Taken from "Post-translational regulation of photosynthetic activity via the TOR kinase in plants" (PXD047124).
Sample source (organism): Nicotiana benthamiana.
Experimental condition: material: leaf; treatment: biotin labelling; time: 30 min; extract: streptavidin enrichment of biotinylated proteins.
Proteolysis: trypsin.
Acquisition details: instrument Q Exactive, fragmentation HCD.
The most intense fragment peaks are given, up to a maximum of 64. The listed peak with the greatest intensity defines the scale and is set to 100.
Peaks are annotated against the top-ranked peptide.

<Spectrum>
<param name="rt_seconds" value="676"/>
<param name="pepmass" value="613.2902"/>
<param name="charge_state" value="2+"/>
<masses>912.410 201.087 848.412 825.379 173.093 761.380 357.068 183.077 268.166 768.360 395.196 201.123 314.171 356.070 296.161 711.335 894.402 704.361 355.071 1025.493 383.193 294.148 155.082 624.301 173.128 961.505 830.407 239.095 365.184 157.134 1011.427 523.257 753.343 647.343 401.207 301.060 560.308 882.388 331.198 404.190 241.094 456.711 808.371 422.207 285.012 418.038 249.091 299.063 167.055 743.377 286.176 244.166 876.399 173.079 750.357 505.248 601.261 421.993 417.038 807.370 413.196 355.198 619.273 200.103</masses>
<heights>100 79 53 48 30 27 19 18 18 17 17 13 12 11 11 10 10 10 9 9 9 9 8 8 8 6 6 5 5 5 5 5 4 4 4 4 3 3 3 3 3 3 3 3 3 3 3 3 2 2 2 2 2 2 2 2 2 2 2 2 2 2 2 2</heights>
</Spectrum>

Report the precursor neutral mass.
1224.566 Da, obtained as 2 × (m/z − 1.00728).

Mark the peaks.
912.410 is y9, 201.087 is b2, 848.412 is y9-CH4SO, 825.379 is y8, 173.093 is a2, 761.380 is y8-CH4SO, 183.077 is b2-H2O, 768.360 is y7, 395.196 is y3, 201.123 is internal IS, 314.171 is b3, 296.161 is b3-H2O, 711.335 is y6, 894.402 is y9-H2O, 704.361 is y7-CH4SO, 1025.493 is y10, 383.193 is b4-H2O, 294.148 is y2, 624.301 is y5, 173.128 is internal IS-CO, 523.257 is y4, 401.207 is b4, 560.308 is y5-CH4SO, 331.198 is y3-CH4SO, 404.190 is y8-H2O(2+), 456.711 is y9(2+), 249.091 is internal TM(+15.99), 286.176 is a3, 750.357 is y7-H2O, 505.248 is y4-H2O, 807.370 is y8-H2O, 413.196 is y8(2+)

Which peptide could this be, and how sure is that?
EAISGGSTQTM(+15.99)K (prob. 0.99)

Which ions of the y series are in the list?
y2, y3, y4, y5, y6, y7, y8, y9 and y10.

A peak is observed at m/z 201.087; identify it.
m/z 201.087 is labelled b2, which refers to the first 2 residues (EA), charge 1+.

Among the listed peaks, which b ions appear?
b2, b3 and b4.

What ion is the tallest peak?
m/z 912.410 is labelled y9, which refers to the last 9 residues (SGGSTQTMK), charge 1+.